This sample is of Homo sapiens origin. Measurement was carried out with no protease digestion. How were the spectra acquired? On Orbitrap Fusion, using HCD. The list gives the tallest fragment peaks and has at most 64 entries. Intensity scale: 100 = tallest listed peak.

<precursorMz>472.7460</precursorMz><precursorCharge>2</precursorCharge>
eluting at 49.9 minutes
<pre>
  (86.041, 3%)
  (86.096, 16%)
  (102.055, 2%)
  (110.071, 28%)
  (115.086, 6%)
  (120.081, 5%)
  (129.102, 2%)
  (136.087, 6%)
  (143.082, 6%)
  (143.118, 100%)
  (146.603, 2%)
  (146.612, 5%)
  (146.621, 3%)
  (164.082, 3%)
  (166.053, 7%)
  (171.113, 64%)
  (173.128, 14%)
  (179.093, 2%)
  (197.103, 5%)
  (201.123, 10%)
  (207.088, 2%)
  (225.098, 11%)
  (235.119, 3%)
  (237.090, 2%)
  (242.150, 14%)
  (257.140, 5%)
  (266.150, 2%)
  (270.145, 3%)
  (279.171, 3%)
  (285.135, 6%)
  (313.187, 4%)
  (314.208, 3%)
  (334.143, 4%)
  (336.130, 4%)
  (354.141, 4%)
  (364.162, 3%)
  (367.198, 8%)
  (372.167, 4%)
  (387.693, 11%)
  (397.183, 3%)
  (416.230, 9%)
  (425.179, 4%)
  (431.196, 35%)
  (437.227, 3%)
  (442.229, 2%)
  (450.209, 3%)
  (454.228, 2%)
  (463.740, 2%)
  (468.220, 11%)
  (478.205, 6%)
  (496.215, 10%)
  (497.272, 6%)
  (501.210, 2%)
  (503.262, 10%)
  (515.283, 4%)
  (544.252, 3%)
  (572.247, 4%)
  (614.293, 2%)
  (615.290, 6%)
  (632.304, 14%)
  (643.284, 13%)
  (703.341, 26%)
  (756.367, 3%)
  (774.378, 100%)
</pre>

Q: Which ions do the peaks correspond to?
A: 279.171 = y2 +FL | 416.230 = y3 +H | 503.262 = y4 +S | 632.304 = y5 +E | 703.341 = y6 +A | 774.378 = y7 +A | 387.693 = y7 2+ | 437.227 = y8 2+ +V | 171.113 = b2 +AV | 242.150 = b3 +A | 313.187 = b4 +A | 442.229 = b5 +E | 614.293 = y5-H2O | 756.367 = y7-H2O | 143.118 = a2 | 463.740 = precursor-H2O 2+ | 115.086 = internal AA-CO | 143.082 = internal AA | 197.103 = internal SH-CO | 207.088 = internal SH-H2O | 225.098 = internal SH | 257.140 = internal HF-CO | 285.135 = internal HF | 336.130 = internal ESH-H2O | 354.141 = internal ESH | 372.167 = internal SHF | 425.179 = internal AESH | 501.210 = internal ESHF | 86.096 = imm. L/I | 102.055 = imm. E | 110.071 = imm. H | 120.081 = imm. F

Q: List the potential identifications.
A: AVAAESHFL (99%)
Probable co-eluting peptide: SLISNPPAM[Oxidation], charge 2, m/z 473.24; its peaks: 166.053 = y1 | 201.123 = b2 | 237.090 = y2 | 314.208 = b3 | 334.143 = y3 | 431.196 = y4 | 515.283 = b5